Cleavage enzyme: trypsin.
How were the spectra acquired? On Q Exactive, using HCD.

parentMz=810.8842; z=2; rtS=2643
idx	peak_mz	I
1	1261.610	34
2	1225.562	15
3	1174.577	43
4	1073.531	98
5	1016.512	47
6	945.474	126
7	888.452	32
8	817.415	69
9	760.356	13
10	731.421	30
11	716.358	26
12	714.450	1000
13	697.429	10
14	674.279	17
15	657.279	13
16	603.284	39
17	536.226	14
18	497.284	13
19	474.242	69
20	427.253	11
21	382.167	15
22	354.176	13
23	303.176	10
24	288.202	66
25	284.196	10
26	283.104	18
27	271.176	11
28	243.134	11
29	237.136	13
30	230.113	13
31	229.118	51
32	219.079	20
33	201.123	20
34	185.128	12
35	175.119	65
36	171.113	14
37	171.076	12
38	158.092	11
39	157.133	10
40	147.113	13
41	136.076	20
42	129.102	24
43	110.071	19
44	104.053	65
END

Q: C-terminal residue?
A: Arginine (R).

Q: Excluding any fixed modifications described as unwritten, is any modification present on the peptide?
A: No, nothing to report.

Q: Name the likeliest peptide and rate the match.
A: LDMSTGAGATLEGNQR
ID confidence: very high

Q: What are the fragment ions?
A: 104.053 [Imm-M], 158.092 [y1-NH3], 175.119 [y1], 201.123 [a2], 229.118 [b2], 230.113 [internal-TGA], 303.176 [y2], 474.242 [y4], 603.284 [y5], 817.415 [y7], 888.452 [y8], 945.474 [y9], 1016.512 [y10], 1073.531 [y11], 1174.577 [y12], 1261.610 [y13]

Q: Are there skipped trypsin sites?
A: Zero.

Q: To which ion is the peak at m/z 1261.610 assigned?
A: The ion at m/z 1261.610 is y13, corresponding to the last 13 residues (STGAGATLEGNQR), charge 1+.

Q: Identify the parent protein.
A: Hexamethylene bisacetamide inducible, isoform B (Hexim, Q8INF6), residues 76 to 91.